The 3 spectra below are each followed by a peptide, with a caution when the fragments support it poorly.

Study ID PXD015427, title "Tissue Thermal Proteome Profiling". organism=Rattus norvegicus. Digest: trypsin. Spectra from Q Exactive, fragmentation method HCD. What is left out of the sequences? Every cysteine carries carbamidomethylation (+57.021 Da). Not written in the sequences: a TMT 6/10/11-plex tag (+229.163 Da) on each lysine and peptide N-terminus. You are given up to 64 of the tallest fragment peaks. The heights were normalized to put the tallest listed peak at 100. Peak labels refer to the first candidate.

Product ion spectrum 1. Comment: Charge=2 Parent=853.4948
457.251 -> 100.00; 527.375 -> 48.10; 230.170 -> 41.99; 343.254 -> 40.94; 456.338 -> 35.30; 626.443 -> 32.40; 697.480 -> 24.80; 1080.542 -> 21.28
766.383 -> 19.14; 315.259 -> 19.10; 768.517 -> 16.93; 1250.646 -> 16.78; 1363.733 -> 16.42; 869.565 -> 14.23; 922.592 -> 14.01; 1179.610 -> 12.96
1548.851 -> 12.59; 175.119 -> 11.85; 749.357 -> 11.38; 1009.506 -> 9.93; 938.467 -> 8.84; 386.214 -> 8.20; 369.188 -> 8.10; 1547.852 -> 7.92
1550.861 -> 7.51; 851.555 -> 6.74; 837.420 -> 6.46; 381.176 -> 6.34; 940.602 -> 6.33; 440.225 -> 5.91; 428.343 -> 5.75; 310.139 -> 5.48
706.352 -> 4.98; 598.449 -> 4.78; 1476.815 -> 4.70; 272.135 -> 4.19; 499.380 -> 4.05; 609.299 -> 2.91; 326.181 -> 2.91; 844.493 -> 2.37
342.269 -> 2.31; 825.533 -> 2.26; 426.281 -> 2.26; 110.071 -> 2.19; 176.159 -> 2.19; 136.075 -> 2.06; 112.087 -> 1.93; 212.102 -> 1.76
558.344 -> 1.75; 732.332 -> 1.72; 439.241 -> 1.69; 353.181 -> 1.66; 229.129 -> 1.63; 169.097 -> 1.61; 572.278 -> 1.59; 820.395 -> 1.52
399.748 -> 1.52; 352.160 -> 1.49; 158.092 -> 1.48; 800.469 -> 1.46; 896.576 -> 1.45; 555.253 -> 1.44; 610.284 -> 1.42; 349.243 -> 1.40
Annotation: y1 +R (175.119) | y3 +PN (386.214) | y4 +A (457.251) | y5 +D (572.278) | y7 +PP (766.383) | y8 +A (837.420) | y9 +T (938.467) | y10 +A (1009.506) | y11 +A (1080.542) | y12 +V (1179.610) | y13 +A (1250.646) | y14 +L (1363.733) | b1 +L (343.254) | b2 +L (456.338) | b3 +A (527.375) | b4 +V (626.443) | b5 +A (697.480) | b6 +A (768.517) | b7 +T (869.565) | b8 +A (940.602) | y1-NH3 (158.092) | y2-NH3 (272.135) | y3-NH3 (369.188) | y4-H2O (439.241) | y4-NH3 (440.225) | y5-NH3 (555.253) | y7-NH3 (749.357) | y8-NH3 (820.395) | b7-H2O (851.555) | b8-H2O (922.592) | a1 (315.259) | a2 (428.343) | a3 (499.380) | a4 (598.449) | prec-H2O 2+ (844.493) | AP internal (169.097) | PN internal (212.102) | PPD internal (310.139) | APPD internal (381.176) | Imm-R-NH3 (112.087) | cleaved tag (230.170)
What it could be:
- LLAVAATAPPDAPNR - very strong
Mods: only the fixed ones
Error: +1.5 ppm
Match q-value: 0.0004
Protein match: Vinculin (Vcl, P85972)
Residues whose order the peaks leave open: P13-N14

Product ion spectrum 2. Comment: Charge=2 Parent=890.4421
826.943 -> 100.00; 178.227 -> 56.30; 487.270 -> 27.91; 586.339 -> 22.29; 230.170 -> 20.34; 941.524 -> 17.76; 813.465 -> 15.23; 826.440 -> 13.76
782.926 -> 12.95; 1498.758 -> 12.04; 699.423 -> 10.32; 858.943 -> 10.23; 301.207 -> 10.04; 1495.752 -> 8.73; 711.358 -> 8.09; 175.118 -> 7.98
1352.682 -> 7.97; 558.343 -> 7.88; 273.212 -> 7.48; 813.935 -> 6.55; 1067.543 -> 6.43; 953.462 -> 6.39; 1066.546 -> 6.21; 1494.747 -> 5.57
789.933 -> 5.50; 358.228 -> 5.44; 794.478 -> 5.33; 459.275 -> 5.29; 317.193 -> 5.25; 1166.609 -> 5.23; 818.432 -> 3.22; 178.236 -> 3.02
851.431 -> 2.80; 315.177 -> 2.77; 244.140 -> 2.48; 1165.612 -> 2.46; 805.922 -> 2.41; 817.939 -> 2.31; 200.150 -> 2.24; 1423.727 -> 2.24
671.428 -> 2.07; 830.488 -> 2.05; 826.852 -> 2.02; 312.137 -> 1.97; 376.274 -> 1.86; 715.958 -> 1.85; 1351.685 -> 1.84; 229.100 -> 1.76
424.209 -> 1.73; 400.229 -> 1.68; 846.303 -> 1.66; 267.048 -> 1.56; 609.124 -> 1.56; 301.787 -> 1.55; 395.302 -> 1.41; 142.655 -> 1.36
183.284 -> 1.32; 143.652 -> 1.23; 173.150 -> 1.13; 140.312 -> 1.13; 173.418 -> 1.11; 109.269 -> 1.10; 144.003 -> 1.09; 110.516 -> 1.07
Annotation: y1 +R (175.118) | y3 +AA (317.193) | b1 +A (301.207) | b2 +G (358.228) | b3 +E (487.270) | b4 +V (586.339) | b5 +I (699.423) | b6 +N (813.465) | b7 +Q (941.524) | y4-CH4SO (400.229) | a1 (273.212) | a3 (459.275) | a4 (558.343) | a5 (671.428) | cleaved tag (230.170)
What it could be:
- AGEVINQPM[Oxidation]MM[Oxidation]AAR - weak
- AGEVINQPM[Oxidation]M[Oxidation]MAAR - very weak
- AGEVINQPMM[Oxidation]M[Oxidation]AAR - very weak
Protein match: Vinculin (Vcl, P85972)

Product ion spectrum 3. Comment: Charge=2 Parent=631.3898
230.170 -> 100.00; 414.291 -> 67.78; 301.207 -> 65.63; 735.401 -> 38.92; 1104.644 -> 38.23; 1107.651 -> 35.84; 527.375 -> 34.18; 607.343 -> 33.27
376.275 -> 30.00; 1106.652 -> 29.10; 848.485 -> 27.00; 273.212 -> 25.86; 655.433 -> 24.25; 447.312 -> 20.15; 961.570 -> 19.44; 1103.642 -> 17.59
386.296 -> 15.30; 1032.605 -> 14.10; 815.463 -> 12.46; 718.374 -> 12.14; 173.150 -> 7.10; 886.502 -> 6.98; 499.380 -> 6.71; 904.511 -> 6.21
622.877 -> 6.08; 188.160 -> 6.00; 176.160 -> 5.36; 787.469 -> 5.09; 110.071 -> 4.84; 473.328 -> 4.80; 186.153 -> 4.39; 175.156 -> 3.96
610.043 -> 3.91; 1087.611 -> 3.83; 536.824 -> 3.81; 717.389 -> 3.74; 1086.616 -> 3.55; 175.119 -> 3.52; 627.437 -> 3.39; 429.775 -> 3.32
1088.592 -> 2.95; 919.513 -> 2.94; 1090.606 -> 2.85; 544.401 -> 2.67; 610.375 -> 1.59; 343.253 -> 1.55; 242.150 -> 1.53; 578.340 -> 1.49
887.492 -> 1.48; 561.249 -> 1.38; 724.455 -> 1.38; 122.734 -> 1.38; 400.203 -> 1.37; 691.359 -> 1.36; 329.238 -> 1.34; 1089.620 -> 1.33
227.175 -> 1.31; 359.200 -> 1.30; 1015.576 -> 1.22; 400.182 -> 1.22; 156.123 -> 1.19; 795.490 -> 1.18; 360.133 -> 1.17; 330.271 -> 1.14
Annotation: y1 +K (376.275) | y2 +A (447.312) | y3 +C (607.343) | y4 +Q (735.401) | y5 +I (848.485) | y6 +L (961.570) | b1 +A (301.207) | b2 +L (414.291) | b3 +I (527.375) | b4 +Q (655.433) | b5 +C (815.463) | b6 +A (886.502) | y4-H2O (717.389) | y4-NH3 (718.374) | a1 (273.212) | a2 (386.296) | a3 (499.380) | a4 (627.437) | a5 (787.469) | prec-NH3 2+ (622.877) | LI internal (227.175) | IQ internal (242.150) | QCA internal (360.133) | cleaved tag (230.170)
What it could be:
- ALIQCAK - very strong
Mods: only the fixed ones
Error: +1.6 ppm
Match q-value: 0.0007
Protein match: Vinculin (Vcl, P85972)
Residues whose order the peaks leave open: none